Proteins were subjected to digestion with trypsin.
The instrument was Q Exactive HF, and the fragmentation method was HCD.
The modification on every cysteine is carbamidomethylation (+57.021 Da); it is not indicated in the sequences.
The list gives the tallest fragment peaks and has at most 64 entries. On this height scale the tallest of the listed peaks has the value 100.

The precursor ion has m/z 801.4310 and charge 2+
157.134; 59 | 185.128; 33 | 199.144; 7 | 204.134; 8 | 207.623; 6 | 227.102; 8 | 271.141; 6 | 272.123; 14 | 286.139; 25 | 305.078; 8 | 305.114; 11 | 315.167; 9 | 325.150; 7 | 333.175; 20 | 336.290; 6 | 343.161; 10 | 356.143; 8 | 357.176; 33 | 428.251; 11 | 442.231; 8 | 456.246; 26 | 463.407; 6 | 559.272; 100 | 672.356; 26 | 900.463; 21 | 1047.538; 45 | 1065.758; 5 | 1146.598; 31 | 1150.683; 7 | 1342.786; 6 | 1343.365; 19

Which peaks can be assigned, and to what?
{"y2 +GK": 204.134, "y3 +E": 333.175, "y5 +PE": 559.272, "y6 +L": 672.356, "y8 +VE": 900.463, "y9 +F": 1047.538, "y10 +V": 1146.598, "b2 +AL": 185.128, "b4 +GD": 357.176, "b5 +V": 456.246, "y3-H2O": 315.167, "y8-NH3++": 442.231, "a2": 157.134, "a5": 428.251, "internal VV": 199.144, "internal PE": 227.102, "internal GDV": 272.123, "internal LGD": 286.139, "internal PEE": 356.143}

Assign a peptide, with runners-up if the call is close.
  ALGDVVFVELPEEGK (very high, 99%)

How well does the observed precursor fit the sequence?
The theoretical value, m/z 801.4247, yields a relative error of +7.9 ppm.